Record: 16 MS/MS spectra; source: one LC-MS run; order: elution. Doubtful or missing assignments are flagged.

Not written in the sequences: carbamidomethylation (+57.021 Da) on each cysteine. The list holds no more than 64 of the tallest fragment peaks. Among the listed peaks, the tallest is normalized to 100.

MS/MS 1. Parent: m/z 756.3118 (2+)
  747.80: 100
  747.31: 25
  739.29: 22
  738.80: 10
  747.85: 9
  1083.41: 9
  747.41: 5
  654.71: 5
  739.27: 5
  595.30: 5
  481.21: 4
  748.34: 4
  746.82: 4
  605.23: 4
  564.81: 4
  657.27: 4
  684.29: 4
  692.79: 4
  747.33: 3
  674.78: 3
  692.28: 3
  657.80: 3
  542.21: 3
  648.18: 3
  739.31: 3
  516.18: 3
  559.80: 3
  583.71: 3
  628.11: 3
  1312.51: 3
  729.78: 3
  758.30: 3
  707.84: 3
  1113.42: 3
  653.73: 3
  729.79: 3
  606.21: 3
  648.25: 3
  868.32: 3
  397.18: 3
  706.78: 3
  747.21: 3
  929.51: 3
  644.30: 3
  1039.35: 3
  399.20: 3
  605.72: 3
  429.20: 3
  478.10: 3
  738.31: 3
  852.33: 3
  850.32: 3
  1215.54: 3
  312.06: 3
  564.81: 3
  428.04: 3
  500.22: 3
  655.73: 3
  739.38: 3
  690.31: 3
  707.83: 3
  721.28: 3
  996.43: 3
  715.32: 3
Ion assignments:
* 399.20 = y(3)
* 739.29 = y(5)
* 868.32 = y(6)
* 1083.41 = y(8)
* 542.21 = y(8)(2+)
* 1312.51 = y(10)
* 692.28 = y(11)(2+)
* 644.30 = b(6)
* 1113.42 = b(9)
* 721.28 = y(5)-H2O
* 850.32 = y(6)-H2O
* 648.25 = y(10)-NH3(2+)
* 747.31 = parent-H2O(2+)
* 747.80 = parent-NH3(2+)
Best hit: QAQTSQEPY[+79.9663]HDK (very strong, 99%)

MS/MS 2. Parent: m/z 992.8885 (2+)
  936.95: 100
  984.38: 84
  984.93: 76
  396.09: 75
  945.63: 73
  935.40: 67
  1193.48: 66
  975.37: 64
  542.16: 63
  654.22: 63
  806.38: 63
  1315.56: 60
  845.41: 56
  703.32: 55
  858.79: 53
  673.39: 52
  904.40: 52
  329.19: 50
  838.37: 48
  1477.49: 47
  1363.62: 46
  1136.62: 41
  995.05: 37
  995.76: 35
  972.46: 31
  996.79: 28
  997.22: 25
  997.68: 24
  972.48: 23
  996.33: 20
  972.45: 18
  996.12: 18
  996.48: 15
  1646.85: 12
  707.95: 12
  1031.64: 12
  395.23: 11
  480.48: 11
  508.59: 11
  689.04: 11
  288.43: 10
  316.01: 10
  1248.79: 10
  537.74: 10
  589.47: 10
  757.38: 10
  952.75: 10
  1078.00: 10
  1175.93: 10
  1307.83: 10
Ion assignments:
* 329.19 = y(3)
* 757.38 = y(6)
* 972.46 = y(9)
* 542.16 = b(4)
* 984.38 = parent-NH3(2+)
Best hit: DCHEEVY[+79.9663]AGSHQYPGR (moderate, 70%); DCHEEVYAGS[+79.9663]HQYPGR (very weak, 20%)

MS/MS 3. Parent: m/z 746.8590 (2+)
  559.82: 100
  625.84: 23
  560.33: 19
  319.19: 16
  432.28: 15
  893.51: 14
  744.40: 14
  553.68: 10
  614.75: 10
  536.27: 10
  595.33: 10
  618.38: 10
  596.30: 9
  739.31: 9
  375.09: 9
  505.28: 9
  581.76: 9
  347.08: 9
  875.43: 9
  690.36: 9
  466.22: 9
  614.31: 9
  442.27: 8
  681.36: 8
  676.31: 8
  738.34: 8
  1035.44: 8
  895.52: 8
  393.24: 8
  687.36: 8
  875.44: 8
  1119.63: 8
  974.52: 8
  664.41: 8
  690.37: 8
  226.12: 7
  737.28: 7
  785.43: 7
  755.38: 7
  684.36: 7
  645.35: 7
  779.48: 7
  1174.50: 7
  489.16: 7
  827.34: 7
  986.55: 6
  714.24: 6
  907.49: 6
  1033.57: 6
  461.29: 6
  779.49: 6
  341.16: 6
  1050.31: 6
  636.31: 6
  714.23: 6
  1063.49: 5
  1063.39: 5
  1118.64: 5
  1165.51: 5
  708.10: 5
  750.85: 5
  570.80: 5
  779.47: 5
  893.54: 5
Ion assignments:
* 319.19 = y(3)
* 432.28 = y(4)
* 779.48 = y(7)
* 893.51 = y(8)
* 1118.64 = y(10)
* 559.82 = y(10)(2+)
* 714.23 = b(5)
* 1174.50 = b(9)
* 664.41 = y(6)-H2O
* 347.08 = a(2)
* 738.34 = parent-NH3(2+)
* 461.29 = internal-PHII
Best hit: Y[+79.9663]MPQNPHIIATK (strong, 90%)

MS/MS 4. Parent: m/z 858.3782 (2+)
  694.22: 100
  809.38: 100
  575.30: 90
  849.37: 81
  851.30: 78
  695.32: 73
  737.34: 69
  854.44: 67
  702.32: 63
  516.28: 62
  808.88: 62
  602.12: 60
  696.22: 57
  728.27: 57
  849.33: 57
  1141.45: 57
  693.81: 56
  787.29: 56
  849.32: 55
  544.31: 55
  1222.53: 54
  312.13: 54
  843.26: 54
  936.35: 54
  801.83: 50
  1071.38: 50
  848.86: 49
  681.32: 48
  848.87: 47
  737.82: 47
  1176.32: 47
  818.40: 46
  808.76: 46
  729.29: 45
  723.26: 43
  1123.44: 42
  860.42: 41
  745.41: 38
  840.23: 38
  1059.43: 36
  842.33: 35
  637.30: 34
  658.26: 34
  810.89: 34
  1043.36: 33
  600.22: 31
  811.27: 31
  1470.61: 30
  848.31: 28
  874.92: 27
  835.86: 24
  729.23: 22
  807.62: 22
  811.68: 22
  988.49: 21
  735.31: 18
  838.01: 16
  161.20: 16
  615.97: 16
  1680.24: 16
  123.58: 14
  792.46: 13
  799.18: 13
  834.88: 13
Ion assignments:
* 575.30 = y(5)
* 745.41 = y(7)
* 988.49 = y(10)
* 801.83 = y(14)(2+)
* 728.27 = b(5)
* 1141.45 = b(10)
* 1470.61 = y(13)-NH3
* 735.31 = y(13)-H2O(2+)
* 1123.44 = b(10)-H2O
* 809.38 = parent-H3PO4(2+)
* 849.37 = parent-H2O(2+)
Best hit: IDQY[+79.9663]QGADAVGLEEK (strong, 90%)

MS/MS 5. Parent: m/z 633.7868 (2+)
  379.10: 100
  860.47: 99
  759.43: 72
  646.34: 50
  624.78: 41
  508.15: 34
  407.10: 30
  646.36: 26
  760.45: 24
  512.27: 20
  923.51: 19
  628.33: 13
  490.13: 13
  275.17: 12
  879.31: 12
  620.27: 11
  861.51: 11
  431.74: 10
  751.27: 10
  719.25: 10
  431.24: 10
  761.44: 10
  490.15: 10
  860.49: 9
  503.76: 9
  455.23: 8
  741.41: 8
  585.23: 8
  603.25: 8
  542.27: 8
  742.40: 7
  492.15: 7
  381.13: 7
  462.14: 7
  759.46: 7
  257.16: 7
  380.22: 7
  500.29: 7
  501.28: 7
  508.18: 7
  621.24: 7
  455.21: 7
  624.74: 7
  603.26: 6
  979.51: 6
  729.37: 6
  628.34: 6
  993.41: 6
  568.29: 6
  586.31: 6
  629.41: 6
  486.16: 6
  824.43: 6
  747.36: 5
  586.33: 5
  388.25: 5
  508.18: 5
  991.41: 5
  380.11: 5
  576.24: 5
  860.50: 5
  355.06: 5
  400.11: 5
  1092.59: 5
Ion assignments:
* 275.17 = y(2)
* 388.25 = y(3)
* 646.34 = y(5)
* 759.43 = y(6)
* 380.22 = y(6)(2+)
* 860.47 = y(7)
* 512.27 = y(8)(2+)
* 407.10 = b(2)
* 508.15 = b(3)
* 879.31 = b(6)
* 257.16 = y(2)-H2O
* 628.33 = y(5)-H2O
* 741.41 = y(6)-H2O
* 742.40 = y(6)-NH3
* 490.13 = b(3)-H2O
* 379.10 = a(2)
* 624.78 = parent-H2O(2+)
Best hit: Y[+79.9663]YTLEEIQK (strong, 90%); YY[+79.9663]TLEEIQK (very weak, 5%)

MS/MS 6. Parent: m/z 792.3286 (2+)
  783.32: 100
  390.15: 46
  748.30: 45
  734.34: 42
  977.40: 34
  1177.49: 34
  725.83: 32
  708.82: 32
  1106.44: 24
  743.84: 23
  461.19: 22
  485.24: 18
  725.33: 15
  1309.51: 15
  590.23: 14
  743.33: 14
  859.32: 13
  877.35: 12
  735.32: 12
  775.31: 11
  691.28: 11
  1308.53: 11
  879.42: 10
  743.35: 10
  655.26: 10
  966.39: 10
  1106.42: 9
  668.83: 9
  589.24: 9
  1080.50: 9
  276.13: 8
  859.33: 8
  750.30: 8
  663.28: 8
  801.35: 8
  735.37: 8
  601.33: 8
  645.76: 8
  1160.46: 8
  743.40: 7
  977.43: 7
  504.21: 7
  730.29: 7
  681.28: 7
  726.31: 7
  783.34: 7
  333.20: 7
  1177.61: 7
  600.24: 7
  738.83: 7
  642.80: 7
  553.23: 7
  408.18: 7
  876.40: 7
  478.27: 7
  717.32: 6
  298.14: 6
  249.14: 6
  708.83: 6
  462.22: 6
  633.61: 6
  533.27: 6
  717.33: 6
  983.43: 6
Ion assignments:
* 748.30 = y(6)
* 977.40 = y(8)
* 1106.44 = y(9)
* 1177.49 = y(10)
* 589.24 = y(10)(2+)
* 1308.53 = y(11)
* 983.43 = b(8)
* 730.29 = y(6)-H2O
* 859.32 = y(7)-NH3
* 879.42 = y(8)-H3PO4
* 1160.46 = y(10)-NH3
* 645.76 = y(11)-H2O(2+)
* 390.15 = b(3)-NH3
* 461.19 = b(4)-NH3
* 590.23 = b(5)-NH3
* 691.28 = b(6)-NH3
* 783.32 = parent-H2O(2+)
Best hit: QFMAETQFTS[+79.9663]GEK (strong, 85%); QFMAETQFT[+79.9663]SGEK (very weak, 10%)

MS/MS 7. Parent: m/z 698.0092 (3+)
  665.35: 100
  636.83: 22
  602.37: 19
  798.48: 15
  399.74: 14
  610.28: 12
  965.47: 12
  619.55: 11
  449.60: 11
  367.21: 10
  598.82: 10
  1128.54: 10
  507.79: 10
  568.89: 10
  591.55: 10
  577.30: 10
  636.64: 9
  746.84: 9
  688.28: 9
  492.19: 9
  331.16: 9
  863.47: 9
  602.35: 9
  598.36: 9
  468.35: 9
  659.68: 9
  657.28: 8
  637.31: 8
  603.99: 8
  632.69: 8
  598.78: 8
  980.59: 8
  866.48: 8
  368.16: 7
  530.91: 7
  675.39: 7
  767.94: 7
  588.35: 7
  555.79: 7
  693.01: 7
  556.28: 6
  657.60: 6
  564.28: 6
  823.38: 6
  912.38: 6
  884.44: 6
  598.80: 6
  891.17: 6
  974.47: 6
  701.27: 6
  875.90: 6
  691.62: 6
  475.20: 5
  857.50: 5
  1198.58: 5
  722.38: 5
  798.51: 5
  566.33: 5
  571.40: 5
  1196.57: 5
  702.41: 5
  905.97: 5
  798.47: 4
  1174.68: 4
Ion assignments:
* 602.35 = y(6)
* 798.47 = y(8)
* 399.74 = y(8)(2+)
* 965.47 = y(9)
* 636.83 = y(12)(2+)
* 564.28 = b(11)(2+)
* 980.59 = y(10)-H3PO4
* 1174.68 = y(12)-H3PO4
* 905.97 = y(18)-NH3(2+)
* 722.38 = b(8)-H3PO4
* 1196.57 = b(12)-H3PO4
* 598.80 = b(12)-H3PO4(2+)
* 665.35 = parent-H3PO4(3+)
* 475.20 = internal-PPLS[+79.9663]
Best hit: S[+79.9663]PSGPVKSPPLS[+79.9663]PVGTTPVK (weak, 45%); SPSGPVKS[+79.9663]PPLS[+79.9663]PVGTTPVK (very weak, 35%); SPS[+79.9663]GPVKSPPLS[+79.9663]PVGTTPVK (very weak, 10%)

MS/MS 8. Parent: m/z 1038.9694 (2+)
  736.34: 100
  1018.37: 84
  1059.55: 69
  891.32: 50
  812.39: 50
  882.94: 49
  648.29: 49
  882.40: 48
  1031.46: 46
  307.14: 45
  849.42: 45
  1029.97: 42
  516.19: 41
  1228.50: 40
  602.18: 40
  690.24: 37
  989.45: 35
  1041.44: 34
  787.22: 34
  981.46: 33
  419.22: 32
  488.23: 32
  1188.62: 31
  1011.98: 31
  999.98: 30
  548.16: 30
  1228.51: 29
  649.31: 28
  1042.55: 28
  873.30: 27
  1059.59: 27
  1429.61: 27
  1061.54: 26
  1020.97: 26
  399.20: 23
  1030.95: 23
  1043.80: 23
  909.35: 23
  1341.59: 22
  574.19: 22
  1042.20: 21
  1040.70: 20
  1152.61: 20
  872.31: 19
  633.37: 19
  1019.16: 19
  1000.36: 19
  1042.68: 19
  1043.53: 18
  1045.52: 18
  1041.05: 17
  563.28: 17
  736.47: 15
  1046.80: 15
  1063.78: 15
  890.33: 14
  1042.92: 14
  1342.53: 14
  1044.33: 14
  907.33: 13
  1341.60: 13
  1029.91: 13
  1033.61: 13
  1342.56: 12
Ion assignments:
* 649.31 = y(5)
* 736.34 = y(6)
* 849.42 = y(7)
* 1059.55 = y(9)
* 890.33 = b(7)
* 1018.37 = b(8)
* 1228.51 = b(10)
* 1341.60 = b(11)
* 1042.55 = y(9)-NH3
* 872.31 = b(7)-H2O
* 1000.36 = b(8)-H2O
* 1029.97 = parent-H2O(2+)
Best hit: LSDTTEY[+79.9663]QPILSSYSHR (strong, 90%)

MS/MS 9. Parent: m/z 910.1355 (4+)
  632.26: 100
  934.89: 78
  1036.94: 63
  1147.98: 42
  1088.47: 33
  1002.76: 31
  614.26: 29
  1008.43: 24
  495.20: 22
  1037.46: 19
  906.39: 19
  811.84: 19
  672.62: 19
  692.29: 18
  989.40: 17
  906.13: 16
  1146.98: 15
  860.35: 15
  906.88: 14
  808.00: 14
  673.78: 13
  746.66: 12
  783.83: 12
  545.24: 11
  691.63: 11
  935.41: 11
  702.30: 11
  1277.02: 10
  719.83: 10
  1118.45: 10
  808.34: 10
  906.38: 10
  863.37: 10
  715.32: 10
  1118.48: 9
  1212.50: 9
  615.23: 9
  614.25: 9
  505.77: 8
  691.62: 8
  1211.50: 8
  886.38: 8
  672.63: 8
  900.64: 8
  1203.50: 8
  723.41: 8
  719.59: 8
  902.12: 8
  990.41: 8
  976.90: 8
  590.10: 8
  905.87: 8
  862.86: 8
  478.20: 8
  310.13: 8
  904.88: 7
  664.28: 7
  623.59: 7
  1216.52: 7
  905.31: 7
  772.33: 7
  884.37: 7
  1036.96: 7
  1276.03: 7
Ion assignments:
* 723.41 = y(7)
* 505.77 = y(10)(2+)
* 862.86 = y(16)(2+)
* 906.38 = y(17)(2+)
* 934.89 = y(18)(2+)
* 623.59 = y(18)(3+)
* 1008.43 = y(19)(2+)
* 672.62 = y(19)(3+)
* 1036.94 = y(20)(2+)
* 691.63 = y(20)(3+)
* 1118.48 = y(21)(2+)
* 1146.98 = y(22)(2+)
* 1211.50 = y(23)(2+)
* 808.00 = y(23)(3+)
* 1002.76 = y(28)(3+)
* 632.26 = b(7)
* 860.35 = b(9)
* 989.40 = b(10)
* 1088.47 = b(11)
* 1216.52 = b(12)
* 614.26 = b(7)-H2O
* 615.23 = b(7)-NH3
* 905.87 = parent-NH3(4+)
* 478.20 = internal-QEGY
* 863.37 = y(16)(2+) isotope
* 906.88 = y(17)(2+) isotope
Best hit: QGSGSSQPMEVQEGYGFGSGDDPY[+79.9663]SSAEPHVSGVK (strong, 90%)

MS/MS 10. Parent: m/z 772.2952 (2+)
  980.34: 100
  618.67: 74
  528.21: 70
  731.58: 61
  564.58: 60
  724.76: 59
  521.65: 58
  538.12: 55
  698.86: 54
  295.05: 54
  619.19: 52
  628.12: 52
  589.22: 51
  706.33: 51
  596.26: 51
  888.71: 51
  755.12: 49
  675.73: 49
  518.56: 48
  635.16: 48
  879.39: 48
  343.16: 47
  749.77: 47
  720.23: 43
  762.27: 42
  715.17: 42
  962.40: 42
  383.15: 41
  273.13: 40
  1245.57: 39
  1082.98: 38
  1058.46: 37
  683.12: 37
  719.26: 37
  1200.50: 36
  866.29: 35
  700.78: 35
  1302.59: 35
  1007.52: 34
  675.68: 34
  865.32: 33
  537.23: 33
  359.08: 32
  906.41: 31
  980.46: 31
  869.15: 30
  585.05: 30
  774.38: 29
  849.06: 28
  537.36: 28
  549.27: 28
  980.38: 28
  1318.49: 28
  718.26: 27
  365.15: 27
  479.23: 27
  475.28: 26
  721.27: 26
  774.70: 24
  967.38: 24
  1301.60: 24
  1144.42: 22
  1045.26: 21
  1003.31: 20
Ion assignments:
* 619.19 = y(4)
* 718.26 = y(5)
* 865.32 = y(6)
* 980.34 = y(7)
* 383.15 = b(4)-H2O
Best hit: EPSSYDFVYHY[+79.9663]G (weak, 60%); EPSSYDFVY[+79.9663]HYG (very weak, 30%)

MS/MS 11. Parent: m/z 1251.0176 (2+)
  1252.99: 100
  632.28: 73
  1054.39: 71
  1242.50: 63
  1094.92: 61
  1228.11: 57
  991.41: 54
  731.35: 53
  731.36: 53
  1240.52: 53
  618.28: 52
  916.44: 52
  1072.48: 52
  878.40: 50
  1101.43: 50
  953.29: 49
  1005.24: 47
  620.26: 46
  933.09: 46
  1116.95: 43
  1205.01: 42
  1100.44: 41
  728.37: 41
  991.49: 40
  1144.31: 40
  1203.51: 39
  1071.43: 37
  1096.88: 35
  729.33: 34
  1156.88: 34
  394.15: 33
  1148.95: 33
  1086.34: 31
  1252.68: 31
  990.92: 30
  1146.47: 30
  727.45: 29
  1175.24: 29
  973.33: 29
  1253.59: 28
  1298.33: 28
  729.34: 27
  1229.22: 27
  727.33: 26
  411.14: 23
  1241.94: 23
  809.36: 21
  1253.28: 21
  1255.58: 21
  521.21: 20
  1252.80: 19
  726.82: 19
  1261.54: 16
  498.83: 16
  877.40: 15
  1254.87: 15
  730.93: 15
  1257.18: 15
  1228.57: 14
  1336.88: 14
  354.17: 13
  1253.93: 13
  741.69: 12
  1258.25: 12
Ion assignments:
* 727.33 = y(7)
* 990.92 = y(17)(2+)
* 521.21 = b(4)
* 618.28 = b(5)
* 731.35 = b(6)
* 1242.50 = parent-NH3(2+)
Best hit: VNFCPLPSEQCY[+79.9663]QAPGGPEDR (weak, 45%); VNFCPLPS[+79.9663]EQCYQAPGGPEDR (very weak, 15%)

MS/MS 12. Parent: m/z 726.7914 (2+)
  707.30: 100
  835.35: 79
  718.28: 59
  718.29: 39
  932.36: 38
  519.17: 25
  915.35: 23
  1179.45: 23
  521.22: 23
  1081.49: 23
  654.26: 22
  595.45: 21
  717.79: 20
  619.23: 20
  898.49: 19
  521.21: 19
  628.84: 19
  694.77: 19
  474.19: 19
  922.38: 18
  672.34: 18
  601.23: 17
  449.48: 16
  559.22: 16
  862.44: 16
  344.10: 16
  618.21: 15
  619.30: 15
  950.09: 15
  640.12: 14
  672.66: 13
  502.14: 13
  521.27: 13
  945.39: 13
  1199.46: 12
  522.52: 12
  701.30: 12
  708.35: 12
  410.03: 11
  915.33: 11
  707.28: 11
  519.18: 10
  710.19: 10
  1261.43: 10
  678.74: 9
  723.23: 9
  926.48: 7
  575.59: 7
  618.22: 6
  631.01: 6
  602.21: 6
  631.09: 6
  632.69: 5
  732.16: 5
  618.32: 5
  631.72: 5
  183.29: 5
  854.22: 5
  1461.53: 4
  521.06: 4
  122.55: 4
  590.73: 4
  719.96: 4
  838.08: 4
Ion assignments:
* 521.22 = y(4)
* 707.30 = y(5)
* 835.35 = y(6)
* 1081.49 = y(8)
* 519.17 = b(3)
* 618.22 = b(4)
* 932.36 = b(6)
* 654.26 = y(9)-NH3(2+)
* 502.14 = b(3)-NH3
* 915.35 = b(6)-NH3
* 1261.43 = b(9)-NH3
* 344.10 = a(2)
* 717.79 = parent-H2O(2+)
* 718.28 = parent-NH3(2+)
Best hit: QY[+79.9663]FVQWCADR (very strong, 99%)

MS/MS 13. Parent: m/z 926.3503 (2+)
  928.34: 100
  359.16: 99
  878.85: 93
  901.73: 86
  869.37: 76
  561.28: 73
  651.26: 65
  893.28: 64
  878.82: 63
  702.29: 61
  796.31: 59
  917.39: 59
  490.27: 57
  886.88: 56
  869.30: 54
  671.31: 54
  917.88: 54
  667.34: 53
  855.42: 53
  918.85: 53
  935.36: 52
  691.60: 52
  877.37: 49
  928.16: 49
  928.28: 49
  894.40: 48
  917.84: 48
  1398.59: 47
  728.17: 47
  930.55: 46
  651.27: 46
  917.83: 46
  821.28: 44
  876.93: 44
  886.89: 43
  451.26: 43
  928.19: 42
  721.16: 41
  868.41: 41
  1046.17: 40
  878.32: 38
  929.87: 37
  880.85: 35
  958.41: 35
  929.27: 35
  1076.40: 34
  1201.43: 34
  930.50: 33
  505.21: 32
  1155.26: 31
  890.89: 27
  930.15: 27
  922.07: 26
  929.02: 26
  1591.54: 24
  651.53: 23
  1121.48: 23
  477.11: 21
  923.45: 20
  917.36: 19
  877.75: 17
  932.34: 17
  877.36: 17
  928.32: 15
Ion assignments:
* 451.26 = y(3)
* 667.34 = y(5)
* 958.41 = y(7)
* 1201.43 = y(8)
* 359.16 = b(3)
* 651.26 = b(5)
* 1591.54 = y(11)-NH3
* 877.36 = parent-H3PO4(2+)
* 917.36 = parent-H2O(2+)
* 917.84 = parent-NH3(2+)
Best hit: KDDYEY[+79.9663]CMSEYLR (strong, 85%)

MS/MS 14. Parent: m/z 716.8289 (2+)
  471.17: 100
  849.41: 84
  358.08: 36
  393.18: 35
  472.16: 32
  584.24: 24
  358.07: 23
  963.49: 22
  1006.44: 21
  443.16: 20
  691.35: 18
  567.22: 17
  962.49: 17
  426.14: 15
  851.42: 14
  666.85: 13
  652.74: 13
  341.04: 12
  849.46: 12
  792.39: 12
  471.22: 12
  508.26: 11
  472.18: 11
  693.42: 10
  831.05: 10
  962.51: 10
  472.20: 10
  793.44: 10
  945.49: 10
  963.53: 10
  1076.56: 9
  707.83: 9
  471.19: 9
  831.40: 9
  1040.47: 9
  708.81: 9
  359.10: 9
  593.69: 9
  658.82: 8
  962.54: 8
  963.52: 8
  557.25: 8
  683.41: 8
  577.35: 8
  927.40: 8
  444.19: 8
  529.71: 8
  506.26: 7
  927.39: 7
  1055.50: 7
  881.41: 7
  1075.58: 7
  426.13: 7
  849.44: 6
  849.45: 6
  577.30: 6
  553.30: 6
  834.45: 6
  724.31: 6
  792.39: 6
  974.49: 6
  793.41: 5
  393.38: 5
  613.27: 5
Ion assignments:
* 393.18 = y(3)
* 506.26 = y(4)
* 577.30 = y(5)
* 691.35 = y(6)
* 792.39 = y(7)
* 849.41 = y(8)
* 962.49 = y(9)
* 1075.58 = y(10)
* 358.08 = b(2)
* 471.17 = b(3)
* 584.24 = b(4)
* 927.40 = b(8)
* 1040.47 = b(9)
* 831.40 = y(8)-H2O
* 945.49 = y(9)-NH3
* 567.22 = b(4)-NH3
* 724.31 = b(6)-H2O
* 443.16 = a(3)
* 707.83 = parent-H2O(2+)
Best hit: Y[+79.9663]NILGTNAIMDK (very strong, 99%)

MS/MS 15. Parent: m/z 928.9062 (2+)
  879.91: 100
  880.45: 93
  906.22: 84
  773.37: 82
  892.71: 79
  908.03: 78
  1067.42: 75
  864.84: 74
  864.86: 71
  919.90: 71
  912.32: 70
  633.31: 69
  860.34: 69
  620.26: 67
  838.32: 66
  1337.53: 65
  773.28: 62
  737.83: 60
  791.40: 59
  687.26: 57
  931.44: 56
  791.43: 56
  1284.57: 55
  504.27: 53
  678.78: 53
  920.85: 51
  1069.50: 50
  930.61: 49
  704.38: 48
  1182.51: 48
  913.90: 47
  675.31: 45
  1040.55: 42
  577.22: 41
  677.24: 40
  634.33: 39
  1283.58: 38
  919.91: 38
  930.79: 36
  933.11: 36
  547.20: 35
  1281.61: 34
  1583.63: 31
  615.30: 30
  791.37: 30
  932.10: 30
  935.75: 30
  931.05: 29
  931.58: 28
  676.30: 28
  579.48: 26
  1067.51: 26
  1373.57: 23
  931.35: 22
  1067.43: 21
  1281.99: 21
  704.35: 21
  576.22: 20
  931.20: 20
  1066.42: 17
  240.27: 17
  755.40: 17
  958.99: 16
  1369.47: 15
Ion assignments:
* 504.27 = y(4)
* 633.31 = y(5)
* 704.35 = y(6)
* 791.37 = y(7)
* 1182.51 = y(10)
* 1281.61 = y(11)
* 864.86 = y(14)(2+)
* 576.22 = b(4)
* 1066.42 = b(8)
* 577.22 = b(9)(2+)
* 615.30 = y(5)-H2O
* 773.37 = y(7)-H2O
* 773.28 = b(6)-NH3
* 879.91 = parent-H3PO4(2+)
* 919.90 = parent-H2O(2+)
* 1067.43 = b(8) isotope
Best hit: KFGY[+79.9663]VDFESAEDLEK (very strong, 99%)

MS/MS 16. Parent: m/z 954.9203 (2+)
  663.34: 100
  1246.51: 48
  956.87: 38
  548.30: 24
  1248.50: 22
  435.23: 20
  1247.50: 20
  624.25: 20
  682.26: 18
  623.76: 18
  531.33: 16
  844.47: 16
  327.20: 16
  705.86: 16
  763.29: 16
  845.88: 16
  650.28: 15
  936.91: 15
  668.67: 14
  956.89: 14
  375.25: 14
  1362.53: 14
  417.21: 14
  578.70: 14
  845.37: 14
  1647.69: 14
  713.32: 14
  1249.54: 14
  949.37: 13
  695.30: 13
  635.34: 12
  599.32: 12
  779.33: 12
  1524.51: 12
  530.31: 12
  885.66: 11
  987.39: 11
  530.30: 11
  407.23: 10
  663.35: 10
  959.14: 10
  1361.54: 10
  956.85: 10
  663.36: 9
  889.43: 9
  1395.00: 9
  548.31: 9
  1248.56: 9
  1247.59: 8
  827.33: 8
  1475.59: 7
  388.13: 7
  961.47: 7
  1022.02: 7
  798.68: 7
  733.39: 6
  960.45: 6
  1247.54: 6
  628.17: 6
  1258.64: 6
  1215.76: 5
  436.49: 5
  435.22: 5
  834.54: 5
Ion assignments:
* 949.37 = y(7)
* 1246.51 = y(10)
* 623.76 = y(10)(2+)
* 1361.54 = y(11)
* 435.23 = b(4)
* 548.30 = b(5)
* 663.34 = b(6)
* 889.43 = b(8)
* 1647.69 = b(14)
* 779.33 = y(13)-H2O(2+)
* 417.21 = b(4)-H2O
* 530.30 = b(5)-H2O
Best hit: YGLTLDPEADSEY[+79.9663]LSR (moderate, 75%); YGLTLDPEADSEYLS[+79.9663]R (very weak, 5%); YGLTLDPEADS[+79.9663]EYLSR (very weak, 5%)

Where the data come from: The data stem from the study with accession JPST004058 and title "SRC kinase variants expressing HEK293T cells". Derived from Homo sapiens. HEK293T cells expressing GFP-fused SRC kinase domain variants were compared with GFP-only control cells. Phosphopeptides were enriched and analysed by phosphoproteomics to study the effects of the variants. The sample: strain: HEK293T; material: cell lysate; extract: TiO2 phosphopeptide enrichment. Digestion of the proteins employed trypsin.